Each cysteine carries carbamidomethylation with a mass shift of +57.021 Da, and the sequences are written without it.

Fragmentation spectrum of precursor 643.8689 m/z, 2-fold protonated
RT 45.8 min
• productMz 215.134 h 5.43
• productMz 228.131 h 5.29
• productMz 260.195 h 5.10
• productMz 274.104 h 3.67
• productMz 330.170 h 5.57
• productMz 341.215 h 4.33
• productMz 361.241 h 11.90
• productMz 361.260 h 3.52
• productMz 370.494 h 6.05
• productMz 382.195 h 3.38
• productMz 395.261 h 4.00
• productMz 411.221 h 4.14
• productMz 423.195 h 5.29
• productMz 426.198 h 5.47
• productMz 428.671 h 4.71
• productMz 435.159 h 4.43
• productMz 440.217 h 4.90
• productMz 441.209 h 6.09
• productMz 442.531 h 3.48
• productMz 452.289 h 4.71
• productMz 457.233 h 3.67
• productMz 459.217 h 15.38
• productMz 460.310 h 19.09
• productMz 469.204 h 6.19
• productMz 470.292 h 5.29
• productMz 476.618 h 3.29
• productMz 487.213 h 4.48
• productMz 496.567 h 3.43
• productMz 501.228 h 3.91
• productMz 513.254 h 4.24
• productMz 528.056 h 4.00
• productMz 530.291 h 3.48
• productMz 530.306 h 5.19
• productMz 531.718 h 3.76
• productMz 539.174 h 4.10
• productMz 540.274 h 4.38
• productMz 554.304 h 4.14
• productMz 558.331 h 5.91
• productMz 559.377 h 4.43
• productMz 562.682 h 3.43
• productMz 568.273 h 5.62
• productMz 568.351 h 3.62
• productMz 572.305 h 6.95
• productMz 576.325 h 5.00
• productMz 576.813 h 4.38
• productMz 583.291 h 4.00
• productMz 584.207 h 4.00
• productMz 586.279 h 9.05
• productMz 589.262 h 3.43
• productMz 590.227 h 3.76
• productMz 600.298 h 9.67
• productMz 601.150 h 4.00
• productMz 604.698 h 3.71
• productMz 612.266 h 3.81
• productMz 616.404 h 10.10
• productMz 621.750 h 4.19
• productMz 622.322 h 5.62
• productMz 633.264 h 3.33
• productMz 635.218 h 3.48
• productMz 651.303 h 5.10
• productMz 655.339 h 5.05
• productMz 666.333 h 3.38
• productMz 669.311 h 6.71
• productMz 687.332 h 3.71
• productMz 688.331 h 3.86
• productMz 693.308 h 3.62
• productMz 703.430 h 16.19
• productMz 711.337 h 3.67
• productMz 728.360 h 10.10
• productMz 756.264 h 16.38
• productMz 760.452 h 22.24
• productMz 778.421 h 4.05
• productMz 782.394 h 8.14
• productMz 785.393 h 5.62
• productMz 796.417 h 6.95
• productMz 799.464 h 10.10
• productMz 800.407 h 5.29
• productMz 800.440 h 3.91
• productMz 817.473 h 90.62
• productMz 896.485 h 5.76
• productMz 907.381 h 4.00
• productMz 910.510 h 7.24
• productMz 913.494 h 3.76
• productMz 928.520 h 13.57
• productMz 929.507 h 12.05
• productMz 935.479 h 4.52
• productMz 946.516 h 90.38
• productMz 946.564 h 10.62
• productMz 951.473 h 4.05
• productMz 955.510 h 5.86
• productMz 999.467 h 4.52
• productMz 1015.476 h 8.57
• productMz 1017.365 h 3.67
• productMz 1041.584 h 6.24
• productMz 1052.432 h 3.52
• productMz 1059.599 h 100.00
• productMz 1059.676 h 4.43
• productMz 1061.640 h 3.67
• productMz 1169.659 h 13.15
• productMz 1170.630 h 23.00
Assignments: 260.195 (y(2)), 361.241 (y(3)), 460.310 (y(4)), 559.377 (y(5)), 616.404 (y(6)), 703.430 (y(7)), 760.452 (y(8)), 817.473 (y(9)), 946.516 (y(10)), 1059.599 (y(11)), 530.306 (y(11)^2), 228.131 (b(2)), 341.215 (b(3)), 728.360 (b(8)), 799.464 (y(9)-18), 800.440 (y(9)-17), 1041.584 (y(11)-18), 1169.659 (y(12)-18), 1170.630 (y(12)-17)
Putative IDs: {"VQIEGGSGVVTLK": "99%"}
PTMs: none
Chemical formula: C56H99N15O19
Error: -0.7 ppm
Matched intensity: 51%
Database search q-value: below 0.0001
From protein: Complement C3-like (LOC116042833, A0A8C9WYS2)
Location: 297-309
Order not shown by the fragments: V1-Q2, L12-K13

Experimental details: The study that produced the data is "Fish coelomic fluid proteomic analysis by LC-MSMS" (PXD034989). Enzymatic digestion was performed using trypsin. MS used: timsTOF Pro.